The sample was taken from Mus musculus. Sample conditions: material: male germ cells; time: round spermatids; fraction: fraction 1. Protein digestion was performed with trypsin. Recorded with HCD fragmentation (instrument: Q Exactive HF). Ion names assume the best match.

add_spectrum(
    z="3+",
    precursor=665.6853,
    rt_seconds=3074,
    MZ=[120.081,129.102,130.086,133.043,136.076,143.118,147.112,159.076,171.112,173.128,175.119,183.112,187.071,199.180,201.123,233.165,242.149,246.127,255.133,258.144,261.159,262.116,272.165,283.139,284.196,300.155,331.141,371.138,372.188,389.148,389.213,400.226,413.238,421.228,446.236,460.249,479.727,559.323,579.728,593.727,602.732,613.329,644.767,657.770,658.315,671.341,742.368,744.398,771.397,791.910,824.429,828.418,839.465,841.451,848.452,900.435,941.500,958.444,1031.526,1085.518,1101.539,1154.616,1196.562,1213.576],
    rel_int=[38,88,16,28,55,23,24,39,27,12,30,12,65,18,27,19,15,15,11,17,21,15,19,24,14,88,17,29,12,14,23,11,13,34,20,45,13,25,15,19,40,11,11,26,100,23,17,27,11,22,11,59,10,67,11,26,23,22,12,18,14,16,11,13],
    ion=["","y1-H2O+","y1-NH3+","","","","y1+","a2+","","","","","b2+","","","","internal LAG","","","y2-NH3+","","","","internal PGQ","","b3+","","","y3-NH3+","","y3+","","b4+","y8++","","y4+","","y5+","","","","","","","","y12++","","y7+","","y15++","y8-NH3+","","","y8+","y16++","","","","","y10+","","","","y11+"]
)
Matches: {"DALLAGLKQDEPGQVANQK": "99%"}
Modified residues: none
Molecular formula: C85H143N25O30
Calculated monoisotopic mass: 1994.0433 Da
Intensity explained: 44%
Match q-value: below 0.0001
Source protein: AT-rich interactive domain-containing protein 2 (Arid2, E9Q7E2)
Location: 1688-1706
Observed mass: 1994.034 Da